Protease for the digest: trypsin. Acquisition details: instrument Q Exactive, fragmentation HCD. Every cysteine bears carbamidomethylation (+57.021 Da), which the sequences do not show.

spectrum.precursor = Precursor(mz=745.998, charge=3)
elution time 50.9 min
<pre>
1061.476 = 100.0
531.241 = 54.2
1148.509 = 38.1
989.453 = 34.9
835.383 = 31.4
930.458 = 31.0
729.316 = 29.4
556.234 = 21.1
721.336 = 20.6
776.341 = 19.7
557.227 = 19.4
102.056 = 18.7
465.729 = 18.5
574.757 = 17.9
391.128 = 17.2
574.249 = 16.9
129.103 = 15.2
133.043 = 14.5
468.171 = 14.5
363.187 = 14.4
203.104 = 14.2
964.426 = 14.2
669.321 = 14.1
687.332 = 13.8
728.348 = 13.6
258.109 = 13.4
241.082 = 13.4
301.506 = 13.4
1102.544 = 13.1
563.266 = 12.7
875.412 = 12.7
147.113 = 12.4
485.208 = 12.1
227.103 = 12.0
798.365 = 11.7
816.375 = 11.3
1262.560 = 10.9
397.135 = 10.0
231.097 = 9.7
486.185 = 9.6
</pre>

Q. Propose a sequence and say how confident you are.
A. {"QESSAALENGTSPENGTAESEK": 0.99}

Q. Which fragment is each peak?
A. y1 = 147.113, y3 = 363.187, y5 = 563.266, y7 = 721.336, y8 = 835.383, y9 = 964.426, y10 = 1061.476, y10²⁺ = 531.241, y11 = 1148.509, y11²⁺ = 574.757, b2 = 258.109, b6 = 574.249, b7 = 687.332, b8 = 816.375, y1-H2O = 129.103, b2-NH3 = 241.082, b5-NH3 = 486.185, b6-H2O = 556.234, b7-H2O = 669.321, b8-H2O = 798.365, int(PE) = 227.103, imm(E) = 102.056

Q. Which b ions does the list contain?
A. b2, b6, b7 and b8.

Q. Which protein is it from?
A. Clustered mitochondria protein homolog (CLUH, A0A8V1AMV9, Gallus gallus), residues 885 to 906.

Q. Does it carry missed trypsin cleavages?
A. It has none.

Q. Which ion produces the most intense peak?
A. The signal at m/z 1061.476 is annotated y10: the last 10 residues (PENGTAESEK), charge 1+.